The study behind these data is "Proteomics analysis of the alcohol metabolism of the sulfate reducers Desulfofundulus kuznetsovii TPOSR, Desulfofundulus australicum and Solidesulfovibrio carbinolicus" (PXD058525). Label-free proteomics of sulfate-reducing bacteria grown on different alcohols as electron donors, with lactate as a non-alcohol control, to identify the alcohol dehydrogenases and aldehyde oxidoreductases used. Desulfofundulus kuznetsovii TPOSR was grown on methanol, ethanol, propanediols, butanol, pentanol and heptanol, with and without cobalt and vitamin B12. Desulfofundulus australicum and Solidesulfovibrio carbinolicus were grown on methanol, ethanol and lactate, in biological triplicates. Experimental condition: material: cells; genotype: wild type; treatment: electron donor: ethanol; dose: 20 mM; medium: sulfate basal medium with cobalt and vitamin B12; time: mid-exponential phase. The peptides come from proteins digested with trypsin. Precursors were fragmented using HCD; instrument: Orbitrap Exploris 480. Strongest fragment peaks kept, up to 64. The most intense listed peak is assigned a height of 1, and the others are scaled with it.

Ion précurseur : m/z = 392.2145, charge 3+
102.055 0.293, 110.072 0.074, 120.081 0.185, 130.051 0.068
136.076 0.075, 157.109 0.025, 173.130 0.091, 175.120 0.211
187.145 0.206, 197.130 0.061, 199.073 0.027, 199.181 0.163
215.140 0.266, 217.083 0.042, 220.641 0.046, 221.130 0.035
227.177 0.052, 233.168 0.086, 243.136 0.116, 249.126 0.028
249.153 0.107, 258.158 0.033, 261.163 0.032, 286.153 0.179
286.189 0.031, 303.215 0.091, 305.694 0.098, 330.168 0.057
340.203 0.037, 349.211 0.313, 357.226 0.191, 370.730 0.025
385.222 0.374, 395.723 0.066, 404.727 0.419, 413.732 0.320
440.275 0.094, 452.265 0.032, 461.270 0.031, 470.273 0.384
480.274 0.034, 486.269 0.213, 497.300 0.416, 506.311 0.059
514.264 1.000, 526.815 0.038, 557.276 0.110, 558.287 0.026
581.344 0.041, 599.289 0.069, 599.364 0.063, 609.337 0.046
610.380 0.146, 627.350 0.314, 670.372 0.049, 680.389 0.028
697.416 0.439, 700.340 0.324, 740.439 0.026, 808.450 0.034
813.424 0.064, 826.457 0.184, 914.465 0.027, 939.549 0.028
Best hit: IFTITESAHR, 0.90
Chemical formula: C52H83N15O16
Calculated monoisotopic mass: 1173.6142 Da
Precursor error: +6.3 ppm
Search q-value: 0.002
Identified fragments:
175.12,y1 +R
599.29,y5
700.34,y6 +T
813.42,y7 +I
914.47,y8 +T
261.16,b2 +IF
157.11,y1-H2O
233.17,a2
102.06,immonium E
110.07,immonium H
120.08,immonium F
Further peaks fit a co-eluting peptide: REVEILESLGHKR, 4+, precursor 392.23. Ions: b2 286.15, y2 303.22, b3 385.22, y3 440.28, y4 497.30, b4 514.26, y5 610.38, b5 627.35, y6 697.42, y7 826.46